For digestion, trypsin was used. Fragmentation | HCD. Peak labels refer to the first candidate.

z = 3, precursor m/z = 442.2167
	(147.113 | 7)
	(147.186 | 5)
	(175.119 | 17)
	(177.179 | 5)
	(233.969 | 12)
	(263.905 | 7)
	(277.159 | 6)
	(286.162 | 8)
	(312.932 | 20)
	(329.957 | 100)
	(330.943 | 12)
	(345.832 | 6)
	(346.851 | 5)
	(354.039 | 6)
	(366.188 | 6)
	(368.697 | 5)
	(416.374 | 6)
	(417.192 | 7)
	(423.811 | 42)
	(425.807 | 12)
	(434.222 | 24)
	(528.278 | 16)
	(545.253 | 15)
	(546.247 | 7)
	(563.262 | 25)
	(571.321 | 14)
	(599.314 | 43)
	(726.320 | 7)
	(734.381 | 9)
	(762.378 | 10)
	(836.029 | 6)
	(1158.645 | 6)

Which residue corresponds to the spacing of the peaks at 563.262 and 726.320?
The difference is 163.058, which corresponds to tyrosine (Y), residue mass 163.063.

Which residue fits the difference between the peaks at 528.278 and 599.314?
A residue mass of 71.037, that of alanine (A), matches the observed gap of 71.036.

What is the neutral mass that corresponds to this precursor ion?
The neutral mass is 1323.628 Da, from (m/z − 1.00728) × 3.

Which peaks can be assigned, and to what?
175.119 is y1, 434.222 is y3, 563.262 is y4, 726.320 is y5, 528.278 is b4, 599.314 is b5, 762.378 is b6, 417.192 is y3-NH3, 545.253 is y4-H2O, 571.321 is a5, 734.381 is a6

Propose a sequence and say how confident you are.
LREEAYEQMR, probability 0.99

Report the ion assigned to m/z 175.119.
m/z 175.119 = y1; the last residue (R), charge 1+.